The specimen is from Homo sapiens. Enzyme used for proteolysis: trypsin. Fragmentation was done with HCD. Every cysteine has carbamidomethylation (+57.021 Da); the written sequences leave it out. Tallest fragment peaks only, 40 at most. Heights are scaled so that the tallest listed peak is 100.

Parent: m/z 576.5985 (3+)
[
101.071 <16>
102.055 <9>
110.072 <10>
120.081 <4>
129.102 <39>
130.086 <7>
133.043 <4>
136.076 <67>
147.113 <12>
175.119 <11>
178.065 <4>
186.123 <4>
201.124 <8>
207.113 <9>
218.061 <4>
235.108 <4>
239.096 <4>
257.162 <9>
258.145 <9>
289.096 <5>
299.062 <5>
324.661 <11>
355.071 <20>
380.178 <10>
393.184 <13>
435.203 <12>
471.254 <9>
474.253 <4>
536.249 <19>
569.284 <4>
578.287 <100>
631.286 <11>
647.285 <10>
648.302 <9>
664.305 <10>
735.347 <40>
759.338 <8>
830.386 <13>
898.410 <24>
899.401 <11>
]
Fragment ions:
  147.113 y1
  435.203 y3
  536.249 y4
  664.305 y5
  735.347 y6
  898.410 y7
  257.162 b3
  471.254 b5
  631.286 b6
  759.338 b7
  380.178 b7²⁺
  830.386 b8
  129.102 y1-H2O
  130.086 y1-NH3
  258.145 y2-NH3
  647.285 y5-NH3
  120.081 b3-H2O²⁺
  101.071 a2
  186.123 internal GK
  207.113 internal AY-CO
  235.108 internal AY
  289.096 internal CQ
  133.043 immonium C(cam)
  136.076 immonium Y
Candidate peptides:
1) AGKVDCQAYAQTCQK [0.99]
Modifications: only the fixed ones
Elemental formula: C70H114N22O25S2
Theoretical neutral mass: 1726.7767 Da
Mass error: -1.7 ppm
Intensity explained: 61%
Protein's organism: Homo sapiens
Observed mass: 1726.774 Da
Residues the ladder does not order: A1-K3, V4-D5, C13-Q14